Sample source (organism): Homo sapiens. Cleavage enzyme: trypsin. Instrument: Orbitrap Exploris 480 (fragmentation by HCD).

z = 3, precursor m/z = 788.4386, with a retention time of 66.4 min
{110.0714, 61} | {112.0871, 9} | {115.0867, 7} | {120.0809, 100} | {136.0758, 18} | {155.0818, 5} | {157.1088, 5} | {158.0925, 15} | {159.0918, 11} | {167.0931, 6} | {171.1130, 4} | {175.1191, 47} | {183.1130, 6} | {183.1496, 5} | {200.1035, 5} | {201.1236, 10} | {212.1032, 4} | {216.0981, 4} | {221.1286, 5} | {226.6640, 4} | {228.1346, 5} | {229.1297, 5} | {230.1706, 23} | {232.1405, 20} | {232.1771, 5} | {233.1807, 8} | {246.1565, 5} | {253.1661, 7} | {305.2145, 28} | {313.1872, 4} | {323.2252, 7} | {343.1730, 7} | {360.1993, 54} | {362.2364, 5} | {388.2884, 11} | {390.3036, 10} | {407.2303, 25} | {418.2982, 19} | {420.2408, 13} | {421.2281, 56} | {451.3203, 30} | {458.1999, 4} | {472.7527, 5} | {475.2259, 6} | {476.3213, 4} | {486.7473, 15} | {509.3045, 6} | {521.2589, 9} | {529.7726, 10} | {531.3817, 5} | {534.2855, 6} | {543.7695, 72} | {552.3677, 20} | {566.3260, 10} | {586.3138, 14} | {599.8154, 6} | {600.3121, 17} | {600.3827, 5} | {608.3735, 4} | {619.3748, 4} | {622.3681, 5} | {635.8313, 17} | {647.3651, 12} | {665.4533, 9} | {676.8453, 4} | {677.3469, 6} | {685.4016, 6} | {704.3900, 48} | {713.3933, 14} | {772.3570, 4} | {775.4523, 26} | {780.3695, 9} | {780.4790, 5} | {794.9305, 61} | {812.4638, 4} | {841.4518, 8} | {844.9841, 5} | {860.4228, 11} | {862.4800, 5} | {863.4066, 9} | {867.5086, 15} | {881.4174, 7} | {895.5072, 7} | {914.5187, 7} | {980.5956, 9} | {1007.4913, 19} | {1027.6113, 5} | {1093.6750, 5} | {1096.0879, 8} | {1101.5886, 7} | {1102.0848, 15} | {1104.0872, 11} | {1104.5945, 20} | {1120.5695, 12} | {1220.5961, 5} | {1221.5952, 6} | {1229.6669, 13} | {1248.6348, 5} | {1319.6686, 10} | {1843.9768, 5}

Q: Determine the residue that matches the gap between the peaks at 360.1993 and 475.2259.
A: Gap: 115.0266 | Match: aspartate (D) | Residue mass: 115.0269

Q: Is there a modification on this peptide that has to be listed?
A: Yes (a TMTpro tag on the N-terminus).

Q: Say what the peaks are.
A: {"y1": 175.1191, "y2": 246.1565, "y3": 360.1993, "y4": 475.2259, "y8": 860.4228, "y9": 1007.4913, "y10": 1120.5695, "y11": 1248.6348, "y12": 1319.6686, "y14++": 794.9305, "b1": 418.2982, "b2": 531.3817, "b4": 775.4523, "b8++": 622.3681, "b12++": 844.9841, "b13++": 895.5072, "y1-H2O": 157.1088, "y1-NH3": 158.0925, "y2-NH3": 229.1297, "y3-NH3": 343.1730, "y4-NH3": 458.1999, "y7-NH3": 772.3570, "b6-NH3": 1027.6113, "a1": 390.3036, "int(AQI)": 313.1872, "Imm-R-NH3": 112.0871, "Imm-F": 120.0809, "tag ion": 305.2145}

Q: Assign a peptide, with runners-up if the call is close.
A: {"(+304.21)-IIEDLRAQIFANTVDNAR": 0.99}